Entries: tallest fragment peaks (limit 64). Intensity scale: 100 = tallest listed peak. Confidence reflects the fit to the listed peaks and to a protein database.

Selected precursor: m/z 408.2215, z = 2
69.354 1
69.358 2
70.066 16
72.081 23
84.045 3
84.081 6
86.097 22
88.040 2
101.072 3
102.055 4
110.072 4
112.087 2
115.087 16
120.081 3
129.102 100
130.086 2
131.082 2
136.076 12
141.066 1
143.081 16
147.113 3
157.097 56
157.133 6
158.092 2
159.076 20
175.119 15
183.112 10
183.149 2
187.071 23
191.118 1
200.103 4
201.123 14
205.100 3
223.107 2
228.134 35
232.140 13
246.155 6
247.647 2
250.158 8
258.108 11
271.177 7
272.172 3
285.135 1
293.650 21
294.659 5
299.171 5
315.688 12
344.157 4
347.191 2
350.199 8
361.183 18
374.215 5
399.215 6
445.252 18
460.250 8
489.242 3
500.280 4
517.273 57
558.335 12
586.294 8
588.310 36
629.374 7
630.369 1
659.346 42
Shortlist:
  GVAAGVEGR [0.99]
Mods: none; Calculated mass: 814.4297 Da; Precursor error: -1.6 ppm; Intensity explained: 68%; Bond coverage: 7 of 8; Protein: Pyruvate dehydrogenase E1 component subunit alpha (pdhA, A0ABX6EJS4)
Annotated peaks: {"72.081": "immonium V", "84.045": "immonium E-H2O", "102.055": "immonium E", "112.087": "immonium R-NH3", "115.087": "internal AA-CO", "129.102": "a2+", "143.081": "internal AA", "157.097": "b2+", "158.092": "y1-NH3+", "159.076": "internal EG-CO", "175.119": "y1+", "187.071": "internal EG", "200.103": "internal AAG", "228.134": "b3+", "232.140": "y2+", "271.177": "a4+", "294.659": "y6++", "299.171": "b4+", "344.157": "y3-NH3+", "361.183": "y3+", "399.215": "parent-H2O++", "460.250": "y4+", "517.273": "y5+", "588.310": "y6+", "659.346": "y7+"}

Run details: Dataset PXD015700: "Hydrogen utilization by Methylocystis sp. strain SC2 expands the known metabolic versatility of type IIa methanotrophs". The sample was obtained from Methylocystis hydrogenophila. Conditions of this sample: strain: SC2; material: cells. The protein sample was treated with trypsin for digestion. Mass spectrometer used: Q Exactive.